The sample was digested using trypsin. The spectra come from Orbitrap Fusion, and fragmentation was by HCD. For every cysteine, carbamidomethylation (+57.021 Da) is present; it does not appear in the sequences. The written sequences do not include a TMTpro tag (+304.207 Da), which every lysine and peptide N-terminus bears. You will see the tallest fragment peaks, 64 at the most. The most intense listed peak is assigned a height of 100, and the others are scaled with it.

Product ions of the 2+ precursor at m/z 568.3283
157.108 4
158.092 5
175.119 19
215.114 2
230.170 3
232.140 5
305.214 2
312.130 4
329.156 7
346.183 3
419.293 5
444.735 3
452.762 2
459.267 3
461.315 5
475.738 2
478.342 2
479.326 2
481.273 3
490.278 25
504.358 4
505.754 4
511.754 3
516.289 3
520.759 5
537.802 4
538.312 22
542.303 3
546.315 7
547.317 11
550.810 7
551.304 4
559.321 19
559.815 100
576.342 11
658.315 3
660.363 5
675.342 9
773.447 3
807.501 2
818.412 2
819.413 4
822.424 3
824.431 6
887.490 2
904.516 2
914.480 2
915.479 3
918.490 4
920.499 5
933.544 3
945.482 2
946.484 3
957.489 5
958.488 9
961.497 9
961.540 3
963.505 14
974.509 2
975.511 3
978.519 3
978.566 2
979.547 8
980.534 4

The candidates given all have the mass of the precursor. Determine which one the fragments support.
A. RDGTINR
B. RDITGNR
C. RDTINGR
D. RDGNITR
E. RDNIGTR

C

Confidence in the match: secure
Peak annotations:
| m/z | ion |
|---|---|
| 175.119 | y1 |
| 232.140 | y2 |
| 346.183 | y3 |
| 459.267 | y4 |
| 675.342 | y6 |
| 461.315 | b1 |
| 576.342 | b2 |
| 904.516 | b5 |
| 452.762 | b5^2+ |
| 961.540 | b6 |
| 481.273 | b6^2+ |
| 157.108 | y1-H2O |
| 158.092 | y1-NH3 |
| 215.114 | y2-NH3 |
| 329.156 | y3-NH3 |
| 542.303 | y5-H2O |
| 658.315 | y6-NH3 |
| 660.363 | b3-NH3 |
| 773.447 | b4-NH3 |
| 887.490 | b5-NH3 |
| 933.544 | a6 |
| 559.321 | prec-H2O^2+ |
| 559.815 | prec-NH3^2+ |
| 305.214 | cleaved tag |